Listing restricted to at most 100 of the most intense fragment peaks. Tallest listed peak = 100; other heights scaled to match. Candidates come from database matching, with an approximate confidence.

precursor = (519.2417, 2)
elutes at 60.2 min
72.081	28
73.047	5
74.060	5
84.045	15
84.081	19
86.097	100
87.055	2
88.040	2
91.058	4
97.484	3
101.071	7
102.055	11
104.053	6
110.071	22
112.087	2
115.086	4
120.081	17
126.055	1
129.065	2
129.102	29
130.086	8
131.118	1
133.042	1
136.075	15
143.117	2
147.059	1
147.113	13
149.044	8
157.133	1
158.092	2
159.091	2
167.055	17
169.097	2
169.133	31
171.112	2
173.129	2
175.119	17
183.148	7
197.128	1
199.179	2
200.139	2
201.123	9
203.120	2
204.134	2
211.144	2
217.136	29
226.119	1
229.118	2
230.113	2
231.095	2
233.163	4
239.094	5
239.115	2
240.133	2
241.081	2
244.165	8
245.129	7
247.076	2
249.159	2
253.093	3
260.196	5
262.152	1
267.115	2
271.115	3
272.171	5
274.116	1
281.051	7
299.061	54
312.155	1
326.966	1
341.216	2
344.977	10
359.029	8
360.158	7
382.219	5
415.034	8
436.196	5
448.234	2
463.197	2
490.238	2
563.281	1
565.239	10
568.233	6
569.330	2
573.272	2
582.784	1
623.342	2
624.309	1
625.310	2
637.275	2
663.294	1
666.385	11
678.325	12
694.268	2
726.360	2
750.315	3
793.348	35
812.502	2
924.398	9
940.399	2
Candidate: LMDLEC[Propionamide]SR
How sure: fairly high
Other candidates: none in contention
Molecular formula: C41H72N12O15S2
Matched intensity: 36%
From protein: Exocyst complex component 3 (Exoc3, Q6KAR6)
Location: 155-162
Residues whose order the peaks leave open: none
Peak annotations: 86.097 = L/I immonium; 793.348 = y6+; 217.136 = a2+; 175.119 = y1+; 84.045 = E-H2O immonium; 678.325 = y5+; 102.055 = E immonium; 565.239 = y4+; 924.398 = y7+; 360.158 = b3+; 245.129 = b2+; 104.053 = M immonium; 436.196 = y3+; 88.040 = D immonium; 158.092 = y1-NH3+; 112.087 = R-NH3 immonium; 262.152 = y2+; 274.116 = y4-H2O++

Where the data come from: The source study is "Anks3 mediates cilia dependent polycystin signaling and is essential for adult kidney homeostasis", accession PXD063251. The sample was taken from Mus musculus. Sample details: strain: Pkd1 flox/flox; Pax8rtTA; TetOCre; material: primary kidney cell culture; extract: anti-Anks3 immunoprecipitate, 75 kDa gel band. The digest was prepared with trypsin. The mass spectrometer used for acquisition was Q Exactive Plus.